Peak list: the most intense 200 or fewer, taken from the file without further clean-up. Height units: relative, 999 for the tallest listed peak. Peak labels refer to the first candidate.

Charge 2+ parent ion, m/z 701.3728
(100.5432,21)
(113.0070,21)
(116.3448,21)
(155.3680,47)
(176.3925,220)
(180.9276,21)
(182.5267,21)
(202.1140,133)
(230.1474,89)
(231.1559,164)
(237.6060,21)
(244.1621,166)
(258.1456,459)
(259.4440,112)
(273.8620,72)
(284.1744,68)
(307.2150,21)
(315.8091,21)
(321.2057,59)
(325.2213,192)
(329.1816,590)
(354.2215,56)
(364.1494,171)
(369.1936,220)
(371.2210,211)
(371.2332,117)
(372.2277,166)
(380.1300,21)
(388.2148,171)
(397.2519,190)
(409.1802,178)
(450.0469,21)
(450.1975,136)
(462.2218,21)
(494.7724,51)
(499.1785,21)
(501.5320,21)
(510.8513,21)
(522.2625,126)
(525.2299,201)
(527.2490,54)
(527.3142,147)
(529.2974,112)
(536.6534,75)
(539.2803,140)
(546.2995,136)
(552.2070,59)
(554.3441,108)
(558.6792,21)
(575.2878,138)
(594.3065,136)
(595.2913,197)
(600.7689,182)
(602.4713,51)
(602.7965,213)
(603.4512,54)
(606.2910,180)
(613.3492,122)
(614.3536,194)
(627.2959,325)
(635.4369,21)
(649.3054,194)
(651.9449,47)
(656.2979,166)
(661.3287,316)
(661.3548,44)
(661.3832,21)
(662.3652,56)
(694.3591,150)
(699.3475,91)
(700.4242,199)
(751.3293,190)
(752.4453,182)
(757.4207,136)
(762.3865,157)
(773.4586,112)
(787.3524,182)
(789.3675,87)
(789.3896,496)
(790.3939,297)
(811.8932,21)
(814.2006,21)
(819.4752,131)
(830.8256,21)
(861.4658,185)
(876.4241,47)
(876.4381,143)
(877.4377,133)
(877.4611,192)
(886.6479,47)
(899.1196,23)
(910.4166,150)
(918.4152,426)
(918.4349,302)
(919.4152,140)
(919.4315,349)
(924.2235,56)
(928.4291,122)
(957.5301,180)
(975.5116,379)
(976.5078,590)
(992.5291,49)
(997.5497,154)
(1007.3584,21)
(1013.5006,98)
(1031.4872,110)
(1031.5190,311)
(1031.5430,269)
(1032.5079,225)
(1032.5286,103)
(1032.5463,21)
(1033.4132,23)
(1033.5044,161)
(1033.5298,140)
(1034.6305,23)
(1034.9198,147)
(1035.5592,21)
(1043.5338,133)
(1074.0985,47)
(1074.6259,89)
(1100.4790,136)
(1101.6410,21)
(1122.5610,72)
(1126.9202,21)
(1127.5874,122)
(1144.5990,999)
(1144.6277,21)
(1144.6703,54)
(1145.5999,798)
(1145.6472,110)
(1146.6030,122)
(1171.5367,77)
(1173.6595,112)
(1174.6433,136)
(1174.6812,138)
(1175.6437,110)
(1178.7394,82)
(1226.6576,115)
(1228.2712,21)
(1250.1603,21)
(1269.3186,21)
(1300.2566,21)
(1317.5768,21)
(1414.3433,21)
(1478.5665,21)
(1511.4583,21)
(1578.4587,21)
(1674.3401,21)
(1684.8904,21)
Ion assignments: 230.1474 is a2+, 244.1621 is y2+, 258.1456 is b2+, 371.2332 is b3+, 388.2148 is y4+, 613.3492 is b5+, 661.3287 is y6+, 789.3896 is y7+, 790.3939 is y7+ M+1, 918.4349 is y8+, 919.4315 is y8+ M+1, 1013.5006 is y9-H2O+, 1031.5190 is y9+, 1032.5286 is y9+ M+1, 1127.5874 is y10-NH3+, 1144.5990 is y10+, 1145.5999 is y10+ M+1, 1146.6030 is y10+ M+2, 1226.6576 is y11-NH3+
Leading candidate: [Carbamidomethyl]-TVIIEQSWGSPK (low, 50%)
Measured neutral mass: 1400.731 Da

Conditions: The sample was obtained from Homo sapiens. Sample conditions: strain: FreeStyle 293-F; material: cells; treatment: biotinylated GCGR agonist; dose: 1 µM; time: 10 min. Protein digestion was performed with trypsin.